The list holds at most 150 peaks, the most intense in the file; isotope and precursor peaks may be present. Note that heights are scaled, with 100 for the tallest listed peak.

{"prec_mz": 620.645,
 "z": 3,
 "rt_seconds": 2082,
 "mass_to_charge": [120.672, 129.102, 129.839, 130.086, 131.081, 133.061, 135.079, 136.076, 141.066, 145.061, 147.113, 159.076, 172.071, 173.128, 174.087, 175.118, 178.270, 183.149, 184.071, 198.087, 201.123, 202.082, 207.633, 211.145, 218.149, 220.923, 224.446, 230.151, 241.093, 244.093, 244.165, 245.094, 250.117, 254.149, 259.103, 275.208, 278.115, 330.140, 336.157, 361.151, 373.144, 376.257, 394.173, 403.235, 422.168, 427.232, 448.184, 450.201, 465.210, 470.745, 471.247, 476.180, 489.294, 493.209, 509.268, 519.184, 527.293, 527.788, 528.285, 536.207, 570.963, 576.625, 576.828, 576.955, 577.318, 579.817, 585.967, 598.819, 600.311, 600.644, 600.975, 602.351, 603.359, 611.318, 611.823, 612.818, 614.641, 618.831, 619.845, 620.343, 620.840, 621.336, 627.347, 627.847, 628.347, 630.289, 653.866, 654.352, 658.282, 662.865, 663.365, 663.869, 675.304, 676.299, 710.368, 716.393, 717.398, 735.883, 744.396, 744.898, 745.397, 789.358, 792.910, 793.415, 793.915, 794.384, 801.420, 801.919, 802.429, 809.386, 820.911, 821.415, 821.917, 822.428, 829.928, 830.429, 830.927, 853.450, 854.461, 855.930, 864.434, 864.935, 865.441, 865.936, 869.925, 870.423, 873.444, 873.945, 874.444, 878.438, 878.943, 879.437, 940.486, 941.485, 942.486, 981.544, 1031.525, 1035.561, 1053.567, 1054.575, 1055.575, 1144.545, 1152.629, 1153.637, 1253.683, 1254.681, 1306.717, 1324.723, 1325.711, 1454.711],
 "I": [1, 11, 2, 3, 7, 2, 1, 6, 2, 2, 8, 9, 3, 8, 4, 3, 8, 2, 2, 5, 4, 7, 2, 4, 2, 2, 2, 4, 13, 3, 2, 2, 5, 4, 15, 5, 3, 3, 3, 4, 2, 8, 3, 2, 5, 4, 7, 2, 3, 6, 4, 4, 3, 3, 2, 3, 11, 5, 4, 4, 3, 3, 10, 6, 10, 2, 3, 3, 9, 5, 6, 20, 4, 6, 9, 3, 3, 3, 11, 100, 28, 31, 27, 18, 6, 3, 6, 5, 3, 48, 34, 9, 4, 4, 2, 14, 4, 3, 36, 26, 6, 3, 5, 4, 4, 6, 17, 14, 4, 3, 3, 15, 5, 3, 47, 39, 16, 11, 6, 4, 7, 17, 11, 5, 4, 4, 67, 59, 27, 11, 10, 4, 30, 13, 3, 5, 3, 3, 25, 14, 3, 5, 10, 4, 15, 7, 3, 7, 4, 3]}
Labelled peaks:
y16^2+	873.444
y16^2+ isotope	873.945
y12^2+	662.865
y15^2+	829.928
y15^2+ isotope	830.429
y13^2+	744.396
y12^2+ isotope	663.365
y8	940.486
y16^2+ 2nd isotope	874.444
y11^2+	627.347
y13^2+ isotope	744.898
y9	1053.567
y5	602.351
y11^2+ isotope	627.847
y14^2+	801.420
y16-NH3^2+	864.935
y15^2+ 2nd isotope	830.927
y15-NH3^2+	821.415
b3	259.103
y11	1253.683
y14^2+ isotope	801.919
y6	716.393
y9 isotope	1054.575
y8 isotope	941.485
b3-H2O	241.093
y1-H2O	129.102
y16-NH3^2+ isotope	865.441
y9^2+	527.293
y7	853.450
y10	1152.629
y10^2+	576.828
y12^2+ 2nd isotope	663.869
y1	147.113
int. TV-CO	173.128
y3	376.257
y11 isotope	1254.681
b2	202.082
y12	1324.723
y16-H2O^2+	864.434
y13^2+ 2nd isotope	745.397
y11^2+ 2nd isotope	628.347
y12-H2O^2+	653.866
immonium Y	136.076
y8^2+	470.745
y7 isotope	854.461
int. SGNY	422.168
y2	275.208
y15-NH3^2+ isotope	821.917
b11	1144.545
int. NY-CO	250.117
y14-NH3^2+	792.910
y16-NH3^2+ 2nd isotope	865.936
y12-NH3^2+	654.352
y14-NH3^2+ isotope	793.415
int. TV	201.123
y7^2+	427.232
int. TK	230.151
y10 isotope	1153.637
y5 isotope	603.359
y6 isotope	717.398
a2	174.087
y8^2+ isotope	471.247
b5	536.207
y14-NH3^2+ 2nd isotope	793.915
y13-NH3^2+	735.883
int. GN	172.071
precursor-H2O^3+	614.641
y1-NH3	130.086
y9 2nd isotope	1055.575
int. YAT	336.157
y8 2nd isotope	942.486
y12-H2O	1306.717
b5-NH3	519.184
int. NY	278.115
y9-H2O	1035.561
b8-H2O	789.358
y11-NH3^2+	618.831
b4	373.144
b2-H2O	184.071
int. NYAT	450.201
int. SG	145.061
Candidate peptides:
#1 [Carbamyl]-ASGNYATVISHNPETKK (fair)

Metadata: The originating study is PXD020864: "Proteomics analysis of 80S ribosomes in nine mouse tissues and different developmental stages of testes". Sample from Mus musculus. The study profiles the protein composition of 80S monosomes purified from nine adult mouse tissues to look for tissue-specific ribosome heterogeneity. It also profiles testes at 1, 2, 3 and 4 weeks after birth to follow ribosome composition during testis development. Sample details: material: kidney; time: adult; extract: 80S ribosome (monosome) proteins. The digestion used trypsin. Tandem mass spectra were obtained on Orbitrap Fusion Lumos by means of HCD fragmentation.